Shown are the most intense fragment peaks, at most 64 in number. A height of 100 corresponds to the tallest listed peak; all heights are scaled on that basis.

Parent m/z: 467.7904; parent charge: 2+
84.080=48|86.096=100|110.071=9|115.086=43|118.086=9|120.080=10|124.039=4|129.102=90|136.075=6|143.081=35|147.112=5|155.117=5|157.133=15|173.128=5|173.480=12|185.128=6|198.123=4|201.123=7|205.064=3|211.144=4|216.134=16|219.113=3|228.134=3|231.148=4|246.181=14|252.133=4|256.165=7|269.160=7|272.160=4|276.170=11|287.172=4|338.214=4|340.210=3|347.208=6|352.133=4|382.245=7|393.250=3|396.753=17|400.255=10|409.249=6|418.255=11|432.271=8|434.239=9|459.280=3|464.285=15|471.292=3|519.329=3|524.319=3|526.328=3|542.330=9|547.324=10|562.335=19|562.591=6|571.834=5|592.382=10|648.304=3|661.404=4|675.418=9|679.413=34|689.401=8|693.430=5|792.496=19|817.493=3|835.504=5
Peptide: AALSKAFKV
Confidence: 99%
Other possibilities: none
Theoretical neutral mass: 933.5648 Da
Matched intensity: 68%
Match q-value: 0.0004
Protein: Hypoxia up-regulated protein 1 (HYOU1, Q9Y4L1)
Organism: Homo sapiens
Residues whose order the peaks leave open: none
Ions assigned: 84.08: Imm-K-NH3, 86.10: Imm-L/I, 115.09: a2, 118.09: y1, 120.08: Imm-F, 143.08: b2, 157.13: int(AL-CO), 173.13: int(LS-CO), 185.13: int(AL), 198.12: int(SK-H2O), 201.12: int(LS), 216.13: int(SK), 219.11: int(AF), 246.18: y2, 256.17: b3, 269.16: int(SKA-H2O), 272.16: int(ALS), 276.17: int(FK), 287.17: int(SKA), 340.21: y6 2+, 347.21: int(KAF), 393.25: y3, 396.75: y7 2+, 400.26: int(ALSK), 409.25: b8 2+, 432.27: y8 2+, 434.24: int(SKAF), 459.28: prec-NH3 2+, 464.29: y4, 471.29: b5, 524.32: b6-H2O, 542.33: b6, 592.38: y5, 661.40: y6-H2O, 679.41: y6, 689.40: b7, 792.50: y7, 817.49: b8

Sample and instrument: Taxonomy: Homo sapiens. Recorded for this sample: run type: fraction series; strain: SK-N-MC expressing HLA-A*02:01; material: cells; health: Ewing sarcoma; treatment: interferon gamma; dose: 100 IU/mL; time: 24 h; extract: HLA class I peptides (bb7.2 immunoprecipitation); fraction: 8. A protease was not used on the sample before the peptides were measured. Fragmentation: HCD; instrument: Orbitrap Fusion.